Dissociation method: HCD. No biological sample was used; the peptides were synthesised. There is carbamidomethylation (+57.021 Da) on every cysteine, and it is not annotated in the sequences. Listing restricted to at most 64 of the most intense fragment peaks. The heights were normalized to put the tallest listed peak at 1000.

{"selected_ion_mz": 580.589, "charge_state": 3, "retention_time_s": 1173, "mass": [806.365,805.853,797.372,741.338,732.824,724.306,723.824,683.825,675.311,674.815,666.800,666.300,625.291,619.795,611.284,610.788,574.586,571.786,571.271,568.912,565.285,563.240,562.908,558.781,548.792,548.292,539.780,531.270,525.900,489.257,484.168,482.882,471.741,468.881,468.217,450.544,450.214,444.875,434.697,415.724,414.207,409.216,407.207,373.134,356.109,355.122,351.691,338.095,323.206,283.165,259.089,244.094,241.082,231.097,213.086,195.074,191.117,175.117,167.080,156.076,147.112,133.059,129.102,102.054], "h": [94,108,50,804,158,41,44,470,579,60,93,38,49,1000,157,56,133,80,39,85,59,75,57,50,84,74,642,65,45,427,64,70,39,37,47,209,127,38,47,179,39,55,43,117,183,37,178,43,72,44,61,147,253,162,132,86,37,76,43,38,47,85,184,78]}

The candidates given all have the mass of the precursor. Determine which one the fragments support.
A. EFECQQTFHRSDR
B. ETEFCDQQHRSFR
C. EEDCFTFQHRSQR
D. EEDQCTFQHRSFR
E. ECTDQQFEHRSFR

EEDQCTFQHRSFR, labeled D. Matching the b and y ions to the spectrum gives 2 for A, 7 for B, 5 for C, 12 for D and 6 for E.

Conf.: 99%
Identified fragments: 175.117 [y1] | 409.216 [y3] | 283.165 [y4^2] | 351.691 [y5^2] | 415.724 [y6^2] | 489.257 [y7^2] | 539.780 [y8^2] | 619.795 [y9^2] | 683.825 [y10^2] | 741.338 [y11^2] | 805.853 [y12^2] | 259.089 [b2] | 548.292 [y4-17] | 407.207 [y6-17^2] | 531.270 [y8-17^2] | 610.788 [y9-18^2] | 611.284 [y9-17^2] | 674.815 [y10-18^2] | 675.311 [y10-17^2] | 732.824 [y11-17^2] | 241.082 [b2-18] | 356.109 [b3-18] | 484.168 [b4-18] | 102.054 [a1] | 231.097 [a2] | 574.586 [prec-18^3] | 244.094 [internal DQ] | 355.122 [internal EDQ-18] | 373.134 [internal EDQ]